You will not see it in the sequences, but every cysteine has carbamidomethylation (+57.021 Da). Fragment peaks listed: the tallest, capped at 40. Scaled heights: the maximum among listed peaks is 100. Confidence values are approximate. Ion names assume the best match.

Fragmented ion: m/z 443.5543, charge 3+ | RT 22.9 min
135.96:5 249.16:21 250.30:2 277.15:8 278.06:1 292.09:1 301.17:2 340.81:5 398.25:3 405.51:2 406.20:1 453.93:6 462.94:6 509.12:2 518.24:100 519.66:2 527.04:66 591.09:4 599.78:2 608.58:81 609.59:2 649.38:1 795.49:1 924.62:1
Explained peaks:
y9-H2O++ or y9-NH3++: 518.24
y10++: 608.58
y9++: 527.04
a2: 249.16
b2: 277.15
y8-H2O++: 453.93
y8++: 462.94
y6++: 340.81
immonium Y: 135.96
y7++: 398.25
y7: 795.49
y8: 924.62
b5: 649.38
Hits: {"IYQEDLEHGPK": "99%"}
Modifications: none
Formula: C59H89N15O20
Calculated monoisotopic mass: 1327.6408 Da
Mass error: +0.2 ppm
Intensity explained: 93%
Bond coverage: 5 of 10

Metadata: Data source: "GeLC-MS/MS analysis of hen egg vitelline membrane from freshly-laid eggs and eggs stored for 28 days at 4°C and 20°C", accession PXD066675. The origin of the sample is Gallus gallus. The study asks how the proteome of the hen egg vitelline membrane changes during 28 days of egg storage at 4 °C and at 20 °C. Membranes from freshly laid eggs and from stored eggs were pooled (six pools of four eggs per condition) and analysed by label-free GeLC-MS/MS in technical triplicate. Conditions of this sample: strain: Lohmann Tradition laying hens; material: egg vitelline membrane; time: 0 days (freshly laid); treatment: none (freshly laid). The protease used was trypsin. Measured on LTQ Orbitrap Velos. Fragment m/z values are accurate only to about 0.5.